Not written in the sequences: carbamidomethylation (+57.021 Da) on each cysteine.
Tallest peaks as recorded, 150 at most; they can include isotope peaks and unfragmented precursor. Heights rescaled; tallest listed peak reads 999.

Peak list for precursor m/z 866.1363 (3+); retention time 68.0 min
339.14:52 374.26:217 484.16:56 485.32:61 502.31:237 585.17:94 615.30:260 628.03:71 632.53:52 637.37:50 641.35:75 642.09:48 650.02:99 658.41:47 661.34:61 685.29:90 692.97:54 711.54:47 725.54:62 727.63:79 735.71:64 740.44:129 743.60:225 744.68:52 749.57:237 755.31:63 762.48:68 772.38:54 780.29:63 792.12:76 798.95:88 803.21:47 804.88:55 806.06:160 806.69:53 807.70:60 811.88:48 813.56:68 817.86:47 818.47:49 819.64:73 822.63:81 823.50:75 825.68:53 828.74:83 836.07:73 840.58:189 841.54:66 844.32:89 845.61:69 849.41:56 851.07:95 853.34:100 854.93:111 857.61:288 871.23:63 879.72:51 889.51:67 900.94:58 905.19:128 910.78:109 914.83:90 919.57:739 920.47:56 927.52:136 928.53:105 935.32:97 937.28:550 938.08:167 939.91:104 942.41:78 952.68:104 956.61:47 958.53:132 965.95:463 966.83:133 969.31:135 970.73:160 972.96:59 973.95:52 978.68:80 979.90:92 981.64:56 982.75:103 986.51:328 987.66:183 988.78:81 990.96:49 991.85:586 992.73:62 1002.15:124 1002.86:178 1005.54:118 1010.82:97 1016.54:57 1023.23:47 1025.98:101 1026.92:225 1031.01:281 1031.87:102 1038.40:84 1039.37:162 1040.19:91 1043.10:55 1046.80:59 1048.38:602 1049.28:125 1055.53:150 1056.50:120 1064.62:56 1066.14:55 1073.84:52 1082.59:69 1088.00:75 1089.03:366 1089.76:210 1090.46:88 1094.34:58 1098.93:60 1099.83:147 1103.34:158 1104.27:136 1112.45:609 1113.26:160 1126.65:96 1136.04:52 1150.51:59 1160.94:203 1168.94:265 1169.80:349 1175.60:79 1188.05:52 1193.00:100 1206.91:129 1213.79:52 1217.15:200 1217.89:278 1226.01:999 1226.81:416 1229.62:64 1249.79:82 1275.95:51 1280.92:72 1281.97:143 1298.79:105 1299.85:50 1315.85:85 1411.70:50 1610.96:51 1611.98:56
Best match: LVLSKEGAEQIISEIQ[Deamidated]NQLQNLK
Match confidence: more likely than not, 80%
Close rivals: LVLSKEGAEQIISEIQN[Deamidated]QLQNLK (less likely, 15%)
Protein: Transition state regulatory protein AbrB (abrB, P08874) | Location: 74-96 | Measured neutral mass: 2595.387 Da
Peak assignments for the leading candidate:
374.26,y(3)
502.31,y(4)
615.30,y(5)
743.60,y(6)
857.61,y(7)
986.51,y(8)
1315.85,y(11)
658.41,y(11)(2+)
1193.00,y(21)(2+)
828.74,y(22)(3+)
727.63,b(7)
1055.53,b(10)
585.17,b(11)(2+)
641.35,b(12)(2+)
685.29,b(13)(2+)
749.57,b(14)(2+)
1610.96,b(15)
806.06,b(15)(2+)
991.85,b(18)(2+)
1048.38,b(19)(2+)
1112.45,b(20)(2+)
1226.01,b(22)(2+)
740.44,b(14)-H2O(2+)
982.75,b(18)-H2O(2+)
1103.34,b(20)-H2O(2+)
927.52,b(9) or b(17)(2+)
744.68,y(6) M+1
987.66,y(8) M+1
1056.50,b(10) M+1
1611.98,b(15) M+1

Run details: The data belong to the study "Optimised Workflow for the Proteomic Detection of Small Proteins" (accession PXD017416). This one is from Bacillus subtilis subsp. subtilis str. 168. The sample: strain: 168 trp+; material: cells (intracellular proteins); extract: Arg-C digest; method: LTQ Orbitrap Elite, CID. Spectra were acquired by CID fragmentation. Fragments were measured at unit resolution, so match them within 0.5 m/z.